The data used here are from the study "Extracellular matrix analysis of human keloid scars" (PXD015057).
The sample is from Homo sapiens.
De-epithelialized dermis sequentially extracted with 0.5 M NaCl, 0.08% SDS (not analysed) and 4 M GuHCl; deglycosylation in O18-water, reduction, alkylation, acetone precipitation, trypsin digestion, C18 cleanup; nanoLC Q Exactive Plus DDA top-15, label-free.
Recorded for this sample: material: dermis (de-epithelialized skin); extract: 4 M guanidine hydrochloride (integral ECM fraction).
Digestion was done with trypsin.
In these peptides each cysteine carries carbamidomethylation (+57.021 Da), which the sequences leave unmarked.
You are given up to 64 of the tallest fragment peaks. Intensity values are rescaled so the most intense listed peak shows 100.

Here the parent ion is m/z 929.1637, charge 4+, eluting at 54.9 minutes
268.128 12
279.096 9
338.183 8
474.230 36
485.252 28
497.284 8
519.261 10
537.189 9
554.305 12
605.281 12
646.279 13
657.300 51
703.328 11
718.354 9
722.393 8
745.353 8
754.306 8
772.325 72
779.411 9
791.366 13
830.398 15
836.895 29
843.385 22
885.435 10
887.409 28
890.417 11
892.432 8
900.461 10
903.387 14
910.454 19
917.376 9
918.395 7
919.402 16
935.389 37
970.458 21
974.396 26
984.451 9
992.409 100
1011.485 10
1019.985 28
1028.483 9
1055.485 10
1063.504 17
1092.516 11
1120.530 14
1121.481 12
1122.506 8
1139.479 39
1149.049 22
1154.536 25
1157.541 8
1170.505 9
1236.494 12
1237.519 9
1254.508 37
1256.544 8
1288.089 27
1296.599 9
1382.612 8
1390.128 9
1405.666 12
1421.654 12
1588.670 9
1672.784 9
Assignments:
| m/z | ion |
|---|---|
| 338.183 | y2 |
| 485.252 | y3 |
| 657.300 | y5 |
| 772.325 | y6 |
| 935.389 | y7 |
| 992.409 | y8 |
| 1139.479 | y9 |
| 1254.508 | y10 |
| 605.281 | b6 |
| 830.398 | b9 |
| 887.409 | b10 |
| 984.451 | b11 |
| 1154.536 | b13 |
| 1405.666 | b16 |
| 703.328 | b16^2+ |
| 1672.784 | b19 |
| 836.895 | b19^2+ |
| 885.435 | b20^2+ |
| 970.458 | b22^2+ |
| 1019.985 | b23^2+ |
| 1063.504 | b24^2+ |
| 1120.530 | b26^2+ |
| 1149.049 | b27^2+ |
| 1288.089 | b29^2+ |
| 1390.128 | b31^2+ |
| 754.306 | y6-H2O |
| 917.376 | y7-H2O |
| 974.396 | y8-H2O |
| 1121.481 | y9-H2O |
| 1236.494 | y10-H2O |
| 1011.485 | b23-NH3^2+ |
| 268.128 | int GPP(+15.99) |
| 279.096 | int YD |
Match: GPQGHQGPAGPP(+15.99)GPPGPP(+15.99)GPP(+15.99)GVSGGGYDFGYDGDFYR
How sure: low
Other contenders: GPQGHQGPAGPP(+15.99)GPP(+15.99)GPPGPP(+15.99)GVSGGGYDFGYDGDFYR (very low)
These differ only in where the modification sits.